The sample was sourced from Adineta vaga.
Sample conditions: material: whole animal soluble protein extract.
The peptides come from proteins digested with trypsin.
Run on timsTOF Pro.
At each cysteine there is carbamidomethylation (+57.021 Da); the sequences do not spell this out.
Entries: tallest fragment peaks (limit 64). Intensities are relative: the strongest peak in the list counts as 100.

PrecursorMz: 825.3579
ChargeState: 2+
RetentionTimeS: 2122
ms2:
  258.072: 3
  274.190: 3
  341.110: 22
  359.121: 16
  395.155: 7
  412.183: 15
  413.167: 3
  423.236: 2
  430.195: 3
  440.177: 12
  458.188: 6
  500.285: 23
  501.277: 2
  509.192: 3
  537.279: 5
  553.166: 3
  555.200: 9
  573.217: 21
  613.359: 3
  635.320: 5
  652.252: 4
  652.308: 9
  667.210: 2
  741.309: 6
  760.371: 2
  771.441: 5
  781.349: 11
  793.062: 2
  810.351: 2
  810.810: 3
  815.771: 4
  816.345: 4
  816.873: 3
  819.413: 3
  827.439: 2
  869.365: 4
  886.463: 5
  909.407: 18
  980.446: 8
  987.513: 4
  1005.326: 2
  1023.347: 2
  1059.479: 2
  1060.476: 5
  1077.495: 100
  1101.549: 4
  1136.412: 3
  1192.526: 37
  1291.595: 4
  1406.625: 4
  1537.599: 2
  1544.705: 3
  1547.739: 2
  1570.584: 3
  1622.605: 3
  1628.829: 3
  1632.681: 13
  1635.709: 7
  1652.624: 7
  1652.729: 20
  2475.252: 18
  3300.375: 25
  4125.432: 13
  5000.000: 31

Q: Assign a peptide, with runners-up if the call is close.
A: ENDVDPAQEDNFTR
ID confidence: secure, 99%

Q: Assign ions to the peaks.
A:
  341.110 b_3-H2O
  359.121 b_3
  412.183 int(DPAQ)
  423.236 y_3
  430.195 a_4
  440.177 b_4-H2O
  458.188 b_4
  537.279 y_4
  555.200 b_5-H2O
  573.217 b_5
  652.308 y_5
  741.309 b_7
  781.349 y_6
  816.345 prec-H2O 2+
  869.365 b_8
  909.407 y_7
  980.446 y_8
  1059.479 y_9-H2O
  1060.476 y_9-NH3
  1077.495 y_9
  1192.526 y_10
  1291.595 y_11
  1406.625 y_12

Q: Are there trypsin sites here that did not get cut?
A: None.

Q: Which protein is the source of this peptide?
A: AAA+ ATPase domain-containing protein (JYZ213_LOCUS34731, A0A815H0E5, Adineta steineri), residues 2434 to 2447 (not unique: other genes encoding it, 6).